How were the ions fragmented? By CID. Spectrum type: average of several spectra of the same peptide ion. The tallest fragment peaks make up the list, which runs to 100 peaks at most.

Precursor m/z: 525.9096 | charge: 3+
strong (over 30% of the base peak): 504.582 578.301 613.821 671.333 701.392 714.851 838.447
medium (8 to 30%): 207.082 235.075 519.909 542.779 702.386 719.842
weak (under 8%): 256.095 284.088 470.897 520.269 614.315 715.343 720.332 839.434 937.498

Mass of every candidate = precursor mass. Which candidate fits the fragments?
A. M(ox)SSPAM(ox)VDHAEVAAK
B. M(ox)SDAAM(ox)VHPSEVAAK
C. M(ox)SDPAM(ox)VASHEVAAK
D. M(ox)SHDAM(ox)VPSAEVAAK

Selected: B, M(ox)SDAAM(ox)VHPSEVAAK. The b and y ions that match come to 3 for A, 8 for B, 4 for C and 3 for D.

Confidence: firm, 99%
Identified fragments:
mz,ion
207.08,a2+
235.08,b2+
504.58,p-CH4SO+++
519.91,p-H2O+++
542.78,y10++
578.30,y11++
613.82,y12++
614.32,y12++ 13C
671.33,y13++
701.39,y7+
702.39,y7+ 13C
714.85,y14++
715.34,y14++ 13C
838.45,y8+